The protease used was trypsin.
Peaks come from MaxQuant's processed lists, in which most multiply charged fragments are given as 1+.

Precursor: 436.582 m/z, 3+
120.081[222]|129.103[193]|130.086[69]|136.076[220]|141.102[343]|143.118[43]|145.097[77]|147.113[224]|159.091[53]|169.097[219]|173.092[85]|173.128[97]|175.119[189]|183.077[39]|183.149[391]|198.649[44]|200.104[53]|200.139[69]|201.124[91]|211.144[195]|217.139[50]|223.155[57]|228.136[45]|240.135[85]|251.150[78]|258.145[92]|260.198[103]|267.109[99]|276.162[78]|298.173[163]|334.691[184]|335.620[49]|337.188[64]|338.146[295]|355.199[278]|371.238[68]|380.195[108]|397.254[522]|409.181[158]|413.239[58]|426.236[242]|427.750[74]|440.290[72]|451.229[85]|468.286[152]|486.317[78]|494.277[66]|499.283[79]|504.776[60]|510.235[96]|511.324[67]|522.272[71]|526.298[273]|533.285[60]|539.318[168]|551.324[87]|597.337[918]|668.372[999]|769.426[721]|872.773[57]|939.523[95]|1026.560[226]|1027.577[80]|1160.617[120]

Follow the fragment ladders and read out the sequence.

The precursor is at m/z 436.582, its charge is 3+, and its neutral mass is 1306.724 Da.

y series, reading in from the C-terminus, initial value water plus a proton (19.018):
y1 147.113: +128.095 = K
y2 260.198: +113.085 = L/I
y3 397.254: +137.056 = H
y4 526.298: +129.044 = E
y5 597.337: +71.039 = A
y6 668.372: +71.035 = A
y7 769.426: +101.054 = T
y9 939.523: +170.097 = a gap that fits A + V, or G + L/I (order open)
y10 1026.560: +87.037 = S
Step from the final y ion to the whole peptide (MH+): 281.17 = a stretch that the mass alone does not identify

The b series is read from the N-terminus and starts from a proton (1.007):
b2 169.097: +168.090 = a gap that fits A + P (order open)
b ion 426.236: +257.139 = a gap that fits E + K, or R + T (order open)
b ion 539.318: +113.082 = L/I

From b 169.097, y 1026.560 and the neutral mass: 113.08 = L/I
From b 426.236, y 939.523 and the neutral mass: 57.02 = G

Combined: [168.090 Da]LSGLTAAEHLK. These steps give only the mass of each gap. Read L as L or I.

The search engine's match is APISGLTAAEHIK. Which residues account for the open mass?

Gap 168.090 -> AP (168.090)
Whole peptide: calculated 1306.725 Da, measured 1306.724.

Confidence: almost certain
What each peak is: {"129.103": "y(1)-18", "130.086": "y(1)-17", "141.102": "a(2)", "145.097": "int TA-28", "147.113": "y(1)", "169.097": "b(2)", "173.092": "int TA", "173.128": "int IS-28", "183.149": "int PI-28", "201.124": "int IS", "211.144": "int PI", "223.155": "int HI-28", "240.135": "int ISG-18", "251.150": "int HI", "258.145": "int ISG", "260.198": "y(2)", "267.109": "int EH", "334.691": "y(6)(2+)", "338.146": "int AEH", "355.199": "int PISG", "380.195": "int EHI", "397.254": "y(3)", "409.181": "int AAEH", "426.236": "b(5)", "451.229": "int AEHI", "504.776": "y(10)-18(2+)", "511.324": "a(6)", "526.298": "y(4)", "539.318": "b(6)", "597.337": "y(5)", "668.372": "y(6)", "769.426": "y(7)", "939.523": "y(9)", "1026.560": "y(10)"}